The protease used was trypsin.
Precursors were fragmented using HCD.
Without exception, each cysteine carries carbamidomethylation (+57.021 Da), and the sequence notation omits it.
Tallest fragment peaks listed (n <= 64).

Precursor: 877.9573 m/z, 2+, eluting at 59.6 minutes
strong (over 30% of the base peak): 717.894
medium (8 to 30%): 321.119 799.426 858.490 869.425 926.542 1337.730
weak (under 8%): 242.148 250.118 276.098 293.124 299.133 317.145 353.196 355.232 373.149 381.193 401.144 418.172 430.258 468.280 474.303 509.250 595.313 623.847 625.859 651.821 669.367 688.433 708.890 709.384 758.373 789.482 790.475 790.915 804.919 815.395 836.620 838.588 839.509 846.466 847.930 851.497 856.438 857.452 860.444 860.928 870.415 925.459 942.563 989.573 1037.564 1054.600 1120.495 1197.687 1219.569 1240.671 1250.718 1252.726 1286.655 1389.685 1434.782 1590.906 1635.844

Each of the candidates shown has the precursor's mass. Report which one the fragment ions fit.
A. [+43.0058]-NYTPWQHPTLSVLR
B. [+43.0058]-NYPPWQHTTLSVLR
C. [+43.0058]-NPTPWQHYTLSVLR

Answer: B
Ion matches (b and y): 6 for A, 13 for B and 4 for C.

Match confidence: probable
Labelled peaks: a2+ = 293.124; b2+ = 321.119; internal PPW = 381.193; b3-NH3+ = 401.144; b3+ = 418.172; y4+ = 474.303; internal PPWQ = 509.250; y11++ = 669.367; y6+ = 688.433; y12-H2O++ = 708.890; y12-NH3++ = 709.384; y12++ = 717.894; y7+ = 789.482; y13-NH3++ = 790.915; y13++ = 799.426; y8+ = 926.542; y9-NH3+ = 1037.564; y9+ = 1054.600; y10+ = 1240.671; y11+ = 1337.730; y12+ = 1434.782